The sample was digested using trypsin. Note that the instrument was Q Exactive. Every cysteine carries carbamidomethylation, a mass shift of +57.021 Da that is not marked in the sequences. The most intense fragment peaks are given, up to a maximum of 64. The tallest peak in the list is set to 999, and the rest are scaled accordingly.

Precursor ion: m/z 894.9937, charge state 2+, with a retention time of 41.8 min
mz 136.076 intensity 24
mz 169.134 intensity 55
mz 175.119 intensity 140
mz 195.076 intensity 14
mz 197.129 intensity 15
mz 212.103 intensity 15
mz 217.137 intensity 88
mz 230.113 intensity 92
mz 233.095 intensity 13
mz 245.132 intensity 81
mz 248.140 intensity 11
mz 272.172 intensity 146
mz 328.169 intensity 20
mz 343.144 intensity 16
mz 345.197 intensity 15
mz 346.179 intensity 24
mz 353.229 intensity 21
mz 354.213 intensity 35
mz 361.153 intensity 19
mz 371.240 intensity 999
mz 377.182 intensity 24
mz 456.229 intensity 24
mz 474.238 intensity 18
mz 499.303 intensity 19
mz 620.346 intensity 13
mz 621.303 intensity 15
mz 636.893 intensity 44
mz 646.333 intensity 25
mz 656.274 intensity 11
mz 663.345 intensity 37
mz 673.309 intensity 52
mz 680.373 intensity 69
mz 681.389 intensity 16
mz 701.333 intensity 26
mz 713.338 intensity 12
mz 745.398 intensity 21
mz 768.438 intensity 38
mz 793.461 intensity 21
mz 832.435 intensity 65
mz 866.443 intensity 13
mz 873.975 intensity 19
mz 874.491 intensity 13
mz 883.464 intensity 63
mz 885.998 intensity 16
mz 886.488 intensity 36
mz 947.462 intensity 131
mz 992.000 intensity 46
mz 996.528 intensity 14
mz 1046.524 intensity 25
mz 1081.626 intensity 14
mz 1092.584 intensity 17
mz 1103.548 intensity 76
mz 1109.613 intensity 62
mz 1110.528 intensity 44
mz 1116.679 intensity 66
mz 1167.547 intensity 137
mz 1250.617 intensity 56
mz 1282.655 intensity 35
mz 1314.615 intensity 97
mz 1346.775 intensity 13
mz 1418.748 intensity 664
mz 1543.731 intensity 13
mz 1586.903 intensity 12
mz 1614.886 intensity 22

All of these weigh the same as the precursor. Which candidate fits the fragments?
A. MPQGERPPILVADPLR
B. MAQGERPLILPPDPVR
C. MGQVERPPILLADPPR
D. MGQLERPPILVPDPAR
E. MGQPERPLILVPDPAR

Selected: B, MAQGERPLILPPDPVR. b and y ions matched in the spectrum: 2 for A, 11 for B, 4 for C, 3 for D and 2 for E.

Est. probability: 99%
Ion assignments:
* 371.240 = y3
* 1418.748 = b13
* 175.119 = y1
* 680.373 = y6
* 1116.679 = y10
* 1109.613 = b10
* 169.134 = internal PV-CO
* 673.309 = b6
* 636.893 = y11++
* 663.345 = y6-NH3
* 886.488 = prec-NH3++
* 354.213 = y3-NH3
* 353.229 = y3-H2O
* 793.461 = y7
* 1092.584 = b10-NH3
* 197.129 = internal PV
* 996.528 = b9
* 1081.626 = a10
* 1586.903 = y14
Likely also present: LMTQFGYNSVM[Oxidation]QVPR (2+, m/z 893.94): b2 245.132, y2 272.172, b3 346.179, b4 474.238, y4 499.303, b5 621.303, y5 646.333, y6 745.398, y7 832.435